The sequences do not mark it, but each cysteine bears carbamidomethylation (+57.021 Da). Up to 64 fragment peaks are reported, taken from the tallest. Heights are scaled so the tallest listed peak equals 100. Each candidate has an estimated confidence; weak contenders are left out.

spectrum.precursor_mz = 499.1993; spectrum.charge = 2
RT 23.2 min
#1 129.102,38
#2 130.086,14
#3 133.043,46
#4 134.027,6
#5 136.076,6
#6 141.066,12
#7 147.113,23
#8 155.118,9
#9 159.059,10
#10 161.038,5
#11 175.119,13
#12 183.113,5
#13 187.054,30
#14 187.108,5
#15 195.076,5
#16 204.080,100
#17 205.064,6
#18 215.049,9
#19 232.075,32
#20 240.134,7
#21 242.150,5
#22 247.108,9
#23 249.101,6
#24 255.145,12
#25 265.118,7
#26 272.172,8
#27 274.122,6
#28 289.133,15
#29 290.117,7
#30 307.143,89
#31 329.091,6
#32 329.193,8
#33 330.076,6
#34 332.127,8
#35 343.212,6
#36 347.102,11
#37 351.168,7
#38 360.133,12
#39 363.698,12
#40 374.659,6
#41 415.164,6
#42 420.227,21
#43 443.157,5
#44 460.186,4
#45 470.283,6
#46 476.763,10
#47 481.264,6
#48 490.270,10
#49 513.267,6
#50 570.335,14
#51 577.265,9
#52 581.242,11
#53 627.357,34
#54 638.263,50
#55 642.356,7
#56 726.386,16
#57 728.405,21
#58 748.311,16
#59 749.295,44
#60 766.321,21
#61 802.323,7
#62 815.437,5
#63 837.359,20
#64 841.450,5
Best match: CAQ(deam)GCICK [secure]
PTMs: deamidation on Q3
Molecular formula: C37H64N12O14S3
Matched intensity: 50%
Backbone bonds with an ion: 5 of 7
Fragment ions:
#1 129.102,38 <y1-H2O>
#2 130.086,14 <y1-NH3>
#3 133.043,46 <a1>
#4 134.027,6 <?>
#5 136.076,6 <?>
#6 141.066,12 <?>
#7 147.113,23 <y1>
#8 155.118,9 <?>
#9 159.059,10 <?>
#10 161.038,5 <?>
#11 175.119,13 <?>
#12 183.113,5 <?>
#13 187.054,30 <?>
#14 187.108,5 <?>
#15 195.076,5 <?>
#16 204.080,100 <a2>
#17 205.064,6 <?>
#18 215.049,9 <?>
#19 232.075,32 <b2>
#20 240.134,7 <?>
#21 242.150,5 <?>
#22 247.108,9 <?>
#23 249.101,6 <?>
#24 255.145,12 <?>
#25 265.118,7 <?>
#26 272.172,8 <?>
#27 274.122,6 <int(CI)>
#28 289.133,15 <y2-H2O>
#29 290.117,7 <y2-NH3>
#30 307.143,89 <y2>
#31 329.091,6 <?>
#32 329.193,8 <?>
#33 330.076,6 <?>
#34 332.127,8 <?>
#35 343.212,6 <?>
#36 347.102,11 <int(Q(deam)GC)>
#37 351.168,7 <?>
#38 360.133,12 <?>
#39 363.698,12 <?>
#40 374.659,6 <?>
#41 415.164,6 <?>
#42 420.227,21 <y3>
#43 443.157,5 <?>
#44 460.186,4 <int(Q(deam)GCI)>
#45 470.283,6 <?>
#46 476.763,10 <?>
#47 481.264,6 <?>
#48 490.270,10 <?>
#49 513.267,6 <?>
#50 570.335,14 <?>
#51 577.265,9 <?>
#52 581.242,11 <?>
#53 627.357,34 <?>
#54 638.263,50 <?>
#55 642.356,7 <?>
#56 726.386,16 <?>
#57 728.405,21 <?>
#58 748.311,16 <?>
#59 749.295,44 <y6-NH3>
#60 766.321,21 <y6>
#61 802.323,7 <?>
#62 815.437,5 <?>
#63 837.359,20 <y7>
#64 841.450,5 <?>

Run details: The sample was sourced from Homo sapiens. Sample conditions: clinical group: histologically normal; time: fetal; material: liver; extract: basic reversed-phase peptide fractionation; method: basic reversed-phase fractionation, LTQ Orbitrap Elite; fraction: 18. The protein sample was treated with trypsin for digestion. How were the ions fragmented? By HCD.